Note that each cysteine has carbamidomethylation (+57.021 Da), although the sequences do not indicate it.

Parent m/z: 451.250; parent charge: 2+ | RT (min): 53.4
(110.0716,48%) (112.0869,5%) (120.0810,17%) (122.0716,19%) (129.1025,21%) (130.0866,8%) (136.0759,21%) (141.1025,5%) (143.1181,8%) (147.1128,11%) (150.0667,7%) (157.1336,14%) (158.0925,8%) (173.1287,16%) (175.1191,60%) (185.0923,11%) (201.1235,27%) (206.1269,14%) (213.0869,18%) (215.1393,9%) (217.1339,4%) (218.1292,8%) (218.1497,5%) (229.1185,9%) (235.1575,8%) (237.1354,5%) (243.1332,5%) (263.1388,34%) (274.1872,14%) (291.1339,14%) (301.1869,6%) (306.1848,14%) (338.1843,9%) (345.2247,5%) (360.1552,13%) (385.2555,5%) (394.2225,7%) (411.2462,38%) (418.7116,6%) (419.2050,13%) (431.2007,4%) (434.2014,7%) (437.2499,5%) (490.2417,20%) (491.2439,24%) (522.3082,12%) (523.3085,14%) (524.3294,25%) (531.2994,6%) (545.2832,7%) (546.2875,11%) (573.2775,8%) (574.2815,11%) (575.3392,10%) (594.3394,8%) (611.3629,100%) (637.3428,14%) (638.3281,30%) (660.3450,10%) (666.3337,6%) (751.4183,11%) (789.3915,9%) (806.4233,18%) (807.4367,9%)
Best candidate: [Formyl]-YVSLHVR
Certainty: 85%
PTMs: formylation on the N-terminus; Matched intensity: 50%; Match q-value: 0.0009; Measured neutral mass: 900.485 Da
Fragment matches: 611.3629 -> y5; 175.1191 -> y1; 110.0716 -> Imm-H; 411.2462 -> y3; 263.1388 -> a2; 201.1235 -> int. SL; 524.3294 -> y4; 136.0759 -> Imm-Y; 173.1287 -> int. SL-CO; 291.1339 -> b2; 274.1872 -> y2; 306.1848 -> y5++; 360.1552 -> b3-H2O; 338.1843 -> int. SLH; 158.0925 -> y1-NH3; 594.3394 -> y5-NH3; 394.2225 -> y3-NH3; 112.0869 -> Imm-R-NH3; 437.2499 -> int. VSLH; 237.1354 -> int. HV

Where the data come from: The sample derives from Homo sapiens. Sample conditions: strain: VCaP; material: prostate cancer cell line. Digestion was done with trypsin. Data were collected with HCD fragmentation on Q Exactive Plus.